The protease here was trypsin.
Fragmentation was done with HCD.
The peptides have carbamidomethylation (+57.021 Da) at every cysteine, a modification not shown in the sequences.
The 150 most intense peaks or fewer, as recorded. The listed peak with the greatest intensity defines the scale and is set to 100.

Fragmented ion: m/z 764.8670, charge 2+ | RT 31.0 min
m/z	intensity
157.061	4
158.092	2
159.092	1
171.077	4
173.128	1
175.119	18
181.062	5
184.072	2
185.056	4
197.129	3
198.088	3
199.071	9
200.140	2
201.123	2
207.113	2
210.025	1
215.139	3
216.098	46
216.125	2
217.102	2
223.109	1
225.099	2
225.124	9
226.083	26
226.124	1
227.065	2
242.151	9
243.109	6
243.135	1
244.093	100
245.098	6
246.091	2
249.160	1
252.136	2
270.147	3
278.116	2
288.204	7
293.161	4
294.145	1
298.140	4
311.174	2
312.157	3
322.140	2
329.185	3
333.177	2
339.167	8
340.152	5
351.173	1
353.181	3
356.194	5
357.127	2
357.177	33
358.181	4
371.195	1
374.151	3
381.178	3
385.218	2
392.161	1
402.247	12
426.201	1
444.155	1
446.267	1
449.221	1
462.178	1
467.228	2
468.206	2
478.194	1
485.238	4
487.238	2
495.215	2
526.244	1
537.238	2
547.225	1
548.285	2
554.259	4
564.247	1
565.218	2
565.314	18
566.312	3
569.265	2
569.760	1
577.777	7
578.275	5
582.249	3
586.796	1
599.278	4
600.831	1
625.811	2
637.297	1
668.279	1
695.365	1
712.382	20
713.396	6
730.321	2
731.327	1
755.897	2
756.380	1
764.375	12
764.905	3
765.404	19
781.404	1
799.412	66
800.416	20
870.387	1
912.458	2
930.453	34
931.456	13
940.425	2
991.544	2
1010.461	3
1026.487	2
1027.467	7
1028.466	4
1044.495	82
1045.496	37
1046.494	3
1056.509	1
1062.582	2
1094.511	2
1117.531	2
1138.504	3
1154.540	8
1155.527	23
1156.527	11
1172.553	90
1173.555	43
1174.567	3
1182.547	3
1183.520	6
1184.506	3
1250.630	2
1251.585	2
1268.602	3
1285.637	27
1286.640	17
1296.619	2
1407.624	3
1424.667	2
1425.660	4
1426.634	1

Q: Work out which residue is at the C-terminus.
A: R (arginine).

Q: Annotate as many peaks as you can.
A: 175.119 [y(1) +R], 288.204 [y(2) +L], 402.247 [y(3) +N], 565.314 [y(4) +Y], 712.382 [y(5) +F], 799.412 [y(6) +S], 930.453 [y(7) +M], 1044.495 [y(8) +N], 1172.553 [y(9) +Q], 1285.637 [y(10) +I], 244.093 [b(2) +NE], 357.177 [b(3) +I], 485.238 [b(4) +Q], 599.278 [b(5) +N], 730.321 [b(6) +M], 158.092 [y(1)-NH3], 385.218 [y(3)-NH3], 548.285 [y(4)-NH3], 781.404 [y(6)-H2O], 1026.487 [y(8)-H2O], 1027.467 [y(8)-NH3], 1154.540 [y(9)-H2O], 1155.527 [y(9)-NH3], 577.777 [y(9)-H2O^2], 1268.602 [y(10)-NH3], 226.083 [b(2)-H2O], 227.065 [b(2)-NH3], 339.167 [b(3)-H2O], 340.152 [b(3)-NH3], 467.228 [b(4)-H2O], 468.206 [b(4)-NH3], 582.249 [b(5)-NH3], 216.098 [a(2)], 329.185 [a(3)], 215.139 [int(EI-CO)], 225.124 [int(EI-H2O)], 242.151 [int(IQ)], 243.109 [int(QN)], 243.135 [int(EI)], 246.091 [int(NM)], 278.116 [int(YN)], 353.181 [int(EIQ-H2O)], 356.194 [int(IQN)], 371.195 [int(EIQ)], 374.151 [int(QNM)], 487.238 [int(IQNM)], 217.102 [a(2) M+1], 245.098 [b(2) M+1], 358.181 [b(3) M+1], 566.312 [y(4) M+1], 578.275 [y(9)-H2O^2 M+1], 731.327 [b(6) M+1], 800.416 [y(6) M+1], 931.456 [y(7) M+1], 1028.466 [y(8)-NH3 M+1], 1045.496 [y(8) M+1], 1046.494 [y(8) M+2], 1156.527 [y(9)-NH3 M+1], 1173.555 [y(9) M+1], 1174.567 [y(9) M+2], 1286.640 [y(10) M+1]

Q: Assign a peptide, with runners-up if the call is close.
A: NEIQNMSFYNLR - 99%

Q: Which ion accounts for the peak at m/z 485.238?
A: The peak at m/z 485.238 is b(4): the first 4 residues (NEIQ), charge 1+.

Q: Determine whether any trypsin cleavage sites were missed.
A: Missed sites: 0.